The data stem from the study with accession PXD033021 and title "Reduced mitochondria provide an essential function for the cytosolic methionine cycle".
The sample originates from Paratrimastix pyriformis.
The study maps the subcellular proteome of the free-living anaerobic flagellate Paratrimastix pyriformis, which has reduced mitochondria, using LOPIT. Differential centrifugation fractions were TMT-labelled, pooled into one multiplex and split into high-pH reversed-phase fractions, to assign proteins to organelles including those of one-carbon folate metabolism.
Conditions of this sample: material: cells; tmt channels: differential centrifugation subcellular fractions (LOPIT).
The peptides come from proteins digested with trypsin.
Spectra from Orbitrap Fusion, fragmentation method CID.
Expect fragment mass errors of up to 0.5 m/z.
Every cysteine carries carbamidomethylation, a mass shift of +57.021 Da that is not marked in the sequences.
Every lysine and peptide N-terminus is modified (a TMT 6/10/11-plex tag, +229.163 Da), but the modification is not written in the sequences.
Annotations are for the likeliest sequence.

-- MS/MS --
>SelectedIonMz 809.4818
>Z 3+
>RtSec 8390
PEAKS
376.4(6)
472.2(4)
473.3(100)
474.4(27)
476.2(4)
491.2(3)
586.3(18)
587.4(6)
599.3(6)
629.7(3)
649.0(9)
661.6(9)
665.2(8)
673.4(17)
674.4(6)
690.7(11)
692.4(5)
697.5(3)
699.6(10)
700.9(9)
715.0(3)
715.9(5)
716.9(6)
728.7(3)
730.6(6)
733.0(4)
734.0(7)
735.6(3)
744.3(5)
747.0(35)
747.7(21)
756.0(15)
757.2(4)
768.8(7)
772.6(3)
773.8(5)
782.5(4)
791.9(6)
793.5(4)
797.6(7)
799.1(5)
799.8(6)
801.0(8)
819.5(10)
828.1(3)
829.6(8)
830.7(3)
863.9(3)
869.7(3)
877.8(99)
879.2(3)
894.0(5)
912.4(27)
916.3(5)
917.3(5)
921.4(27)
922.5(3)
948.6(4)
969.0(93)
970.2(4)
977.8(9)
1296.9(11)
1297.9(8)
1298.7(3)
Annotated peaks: 376.4: y1+; 473.3: y2+; 474.4: y2+ M+1; 586.3: y3+; 587.4: y3+ M+1; 649.0: b10++; 673.4: y4+; 674.4: y4+ M+1; 697.5: b4+; 699.6: b11++; 715.0: y12++; 747.0: b12-H2O++; 756.0: b12++; 772.6: y5+; 828.1: b14++; 829.6: y6+; 830.7: y6+ M+1; 877.8: b15++; 921.4: b16++; 969.0: b17-H2O++; 977.8: b17++; 1296.9: b10+; 1297.9: b10+ M+1
Putative peptide: QLLLDEGQAVTISGVSLPK (confidence 0.99)
PTMs: only the fixed ones; Elemental formula: C103[13C]8H190N24[15N]2O33; Calculated mass: 2425.4198 Da; Backbone bonds with an ion: 11 of 18; Neutral mass: 2425.424 Da